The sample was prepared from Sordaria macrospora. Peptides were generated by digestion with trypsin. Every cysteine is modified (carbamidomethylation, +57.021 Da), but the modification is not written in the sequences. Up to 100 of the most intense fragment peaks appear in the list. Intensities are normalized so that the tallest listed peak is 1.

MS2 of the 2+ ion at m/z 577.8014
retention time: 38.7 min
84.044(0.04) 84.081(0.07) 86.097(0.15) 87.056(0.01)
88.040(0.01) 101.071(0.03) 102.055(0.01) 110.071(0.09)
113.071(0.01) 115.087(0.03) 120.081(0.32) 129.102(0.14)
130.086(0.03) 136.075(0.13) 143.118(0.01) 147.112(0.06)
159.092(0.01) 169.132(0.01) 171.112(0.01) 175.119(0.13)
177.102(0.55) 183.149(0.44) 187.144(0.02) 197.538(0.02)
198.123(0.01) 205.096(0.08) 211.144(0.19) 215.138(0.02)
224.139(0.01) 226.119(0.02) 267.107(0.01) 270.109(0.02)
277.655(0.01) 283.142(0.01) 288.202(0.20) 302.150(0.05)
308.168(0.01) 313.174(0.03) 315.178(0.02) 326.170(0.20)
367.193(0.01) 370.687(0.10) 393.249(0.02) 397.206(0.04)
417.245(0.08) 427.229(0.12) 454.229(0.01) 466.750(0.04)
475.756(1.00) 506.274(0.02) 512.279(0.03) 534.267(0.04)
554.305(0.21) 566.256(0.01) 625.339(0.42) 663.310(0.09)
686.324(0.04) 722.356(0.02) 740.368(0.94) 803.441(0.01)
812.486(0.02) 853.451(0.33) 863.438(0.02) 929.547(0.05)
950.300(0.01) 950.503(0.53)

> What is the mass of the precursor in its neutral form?
It comes to 1153.588 Da, via (m/z − 1.00728) × 2.

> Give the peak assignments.
175.119 (y1), 288.202 (y2), 417.245 (y3), 554.305 (y4), 625.339 (y5), 313.174 (y5²⁺), 740.368 (y6), 370.687 (y6²⁺), 853.451 (y7), 427.229 (y7²⁺), 950.503 (y8), 475.756 (y8²⁺), 205.096 (b2), 302.150 (b3), 722.356 (y6-H2O), 466.750 (y8-H2O²⁺), 177.102 (a2), 183.149 (int PL-CO), 211.144 (int PL), 267.107 (int HE), 326.170 (int PLD), 397.206 (int PLDA), 534.267 (int PLDAH), 663.310 (int PLDAHE), 84.044 (E-H2O immonium), 86.097 (L/I immonium), 88.040 (D immonium), 102.055 (E immonium), 110.071 (H immonium), 120.081 (F immonium)

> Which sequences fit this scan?
GFPLDAHELR (confident)

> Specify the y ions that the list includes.
y1, y2, y3, y4, y5, y6, y7 and y8.